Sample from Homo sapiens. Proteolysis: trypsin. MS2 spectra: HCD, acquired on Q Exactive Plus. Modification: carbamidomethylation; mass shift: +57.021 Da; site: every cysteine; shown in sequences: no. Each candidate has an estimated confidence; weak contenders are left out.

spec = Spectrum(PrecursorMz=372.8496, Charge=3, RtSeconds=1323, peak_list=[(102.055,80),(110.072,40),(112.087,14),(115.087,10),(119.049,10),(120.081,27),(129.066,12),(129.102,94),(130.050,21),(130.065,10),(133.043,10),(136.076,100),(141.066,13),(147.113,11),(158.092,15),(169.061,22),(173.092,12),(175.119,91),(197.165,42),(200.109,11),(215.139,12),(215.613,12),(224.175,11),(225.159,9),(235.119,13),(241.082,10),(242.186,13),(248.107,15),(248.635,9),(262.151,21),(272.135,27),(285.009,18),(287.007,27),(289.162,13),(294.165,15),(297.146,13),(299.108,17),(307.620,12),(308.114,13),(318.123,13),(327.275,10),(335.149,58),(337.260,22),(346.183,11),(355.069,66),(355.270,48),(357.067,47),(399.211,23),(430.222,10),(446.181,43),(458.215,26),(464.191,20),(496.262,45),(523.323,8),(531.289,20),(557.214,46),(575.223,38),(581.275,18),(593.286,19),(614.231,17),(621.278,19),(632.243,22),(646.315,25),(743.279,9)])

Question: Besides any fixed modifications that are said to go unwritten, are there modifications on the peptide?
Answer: Negative.

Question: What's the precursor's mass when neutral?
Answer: The value is 1115.527 Da, the product of (m/z − 1.00728) and 3.

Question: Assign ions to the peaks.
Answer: 175.119 [y1 +R], 262.151 [y2 +S], 399.211 [y3 +H], 200.109 [y3++], 496.262 [y4 +P], 248.635 [y4++], 272.135 [b2 +RD], 458.215 [b3 +W], 621.278 [b4 +Y], 158.092 [y1-NH3], 430.222 [a3], 593.286 [a4], 110.072 [imm. H], 112.087 [imm. R-NH3], 136.076 [imm. Y]

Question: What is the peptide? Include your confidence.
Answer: RDWYPHSR [0.99]

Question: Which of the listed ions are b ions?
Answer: b2, b3 and b4.

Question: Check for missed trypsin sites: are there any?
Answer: 1, on the C-terminal side of R1.

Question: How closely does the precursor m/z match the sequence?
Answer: The theoretical value, m/z 372.8493, yields a relative error of +0.8 ppm.